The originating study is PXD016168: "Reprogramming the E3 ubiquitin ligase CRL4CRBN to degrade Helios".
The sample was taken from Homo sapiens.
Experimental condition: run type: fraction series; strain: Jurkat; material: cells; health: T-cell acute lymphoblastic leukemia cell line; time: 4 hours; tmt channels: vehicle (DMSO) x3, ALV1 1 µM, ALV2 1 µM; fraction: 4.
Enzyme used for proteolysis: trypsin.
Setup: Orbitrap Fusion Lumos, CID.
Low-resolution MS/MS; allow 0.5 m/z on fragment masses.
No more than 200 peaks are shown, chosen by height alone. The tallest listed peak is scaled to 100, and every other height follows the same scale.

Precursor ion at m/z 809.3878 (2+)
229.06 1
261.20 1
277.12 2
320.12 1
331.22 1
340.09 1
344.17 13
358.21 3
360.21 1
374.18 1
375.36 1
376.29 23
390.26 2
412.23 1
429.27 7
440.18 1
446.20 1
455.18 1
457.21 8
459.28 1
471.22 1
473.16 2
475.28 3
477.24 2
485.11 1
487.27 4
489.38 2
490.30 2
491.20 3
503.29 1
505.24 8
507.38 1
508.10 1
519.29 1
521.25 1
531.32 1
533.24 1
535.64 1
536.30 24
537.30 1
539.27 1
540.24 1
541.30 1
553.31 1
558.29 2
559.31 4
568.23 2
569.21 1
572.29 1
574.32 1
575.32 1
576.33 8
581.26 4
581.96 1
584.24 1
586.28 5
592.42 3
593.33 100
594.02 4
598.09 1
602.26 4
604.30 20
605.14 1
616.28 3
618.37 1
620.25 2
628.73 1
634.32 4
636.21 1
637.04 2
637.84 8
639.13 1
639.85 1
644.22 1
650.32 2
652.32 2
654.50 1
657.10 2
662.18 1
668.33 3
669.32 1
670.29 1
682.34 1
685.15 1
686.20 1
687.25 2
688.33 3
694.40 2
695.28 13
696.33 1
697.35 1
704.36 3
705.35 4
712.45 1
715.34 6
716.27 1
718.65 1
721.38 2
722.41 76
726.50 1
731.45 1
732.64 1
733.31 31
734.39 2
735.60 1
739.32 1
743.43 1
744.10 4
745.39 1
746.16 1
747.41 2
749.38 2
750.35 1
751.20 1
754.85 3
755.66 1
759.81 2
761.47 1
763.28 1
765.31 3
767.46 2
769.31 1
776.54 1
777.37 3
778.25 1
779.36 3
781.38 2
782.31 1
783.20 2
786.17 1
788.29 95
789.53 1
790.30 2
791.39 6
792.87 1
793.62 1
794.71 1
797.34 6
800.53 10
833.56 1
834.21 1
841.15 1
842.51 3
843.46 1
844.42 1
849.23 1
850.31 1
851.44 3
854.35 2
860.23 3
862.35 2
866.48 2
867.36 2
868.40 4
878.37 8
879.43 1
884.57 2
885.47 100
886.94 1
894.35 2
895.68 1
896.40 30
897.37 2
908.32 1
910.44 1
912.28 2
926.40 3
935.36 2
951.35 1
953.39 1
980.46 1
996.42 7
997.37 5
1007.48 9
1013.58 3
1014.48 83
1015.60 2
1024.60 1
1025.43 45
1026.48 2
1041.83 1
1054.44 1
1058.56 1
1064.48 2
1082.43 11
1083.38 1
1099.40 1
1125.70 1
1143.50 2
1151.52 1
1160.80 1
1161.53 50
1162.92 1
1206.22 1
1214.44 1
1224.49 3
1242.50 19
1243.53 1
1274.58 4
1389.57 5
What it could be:
- VEDLFEYEGC[Carbamidomethyl]K[TMT6plex]: 99%
PTMs: carbamidomethylation on C10 and a TMT 6/10/11-plex tag on K11; Elemental formula: C69[13C]4H109N14[15N]O24S; Calculated monoisotopic mass: 1616.7595 Da; Mass error: +0.9 ppm; Bond coverage: 10 of 10; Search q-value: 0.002; Precursor neutral mass: 1616.761 Da; Stretches of unproven order: none
Identified fragments: 344.17 = b3, 358.21 = y1-H2O, 376.29 = y1, 429.27 = a4, 457.21 = b4, 536.30 = y2, 537.30 = y2+i, 581.26 = y7(2+), 586.28 = b5-H2O, 593.33 = y3, 604.30 = b5, 605.14 = b5+i, 637.84 = y8(2+), 695.28 = y9(2+), 704.36 = y4-H2O, 715.34 = b6-H2O, 716.27 = b6-H2O+i, 722.41 = y4, 733.31 = b6, 734.39 = b6+i, 759.81 = y10(2+), 800.53 = prec-H2O(2+), 867.36 = y5-H2O, 878.37 = b7-H2O, 879.43 = b7-H2O+i, 885.47 = y5, 896.40 = b7, 897.37 = b7+i, 996.42 = y6-H2O, 1007.48 = b8-H2O, 1014.48 = y6, 1015.60 = y6+i, 1025.43 = b8, 1026.48 = b8+i, 1064.48 = b9-H2O, 1082.43 = b9, 1083.38 = b9+i, 1143.50 = y7-H2O, 1161.53 = y7, 1224.49 = b10-H2O, 1242.50 = b10, 1243.53 = b10+i, 1274.58 = y8, 1389.57 = y9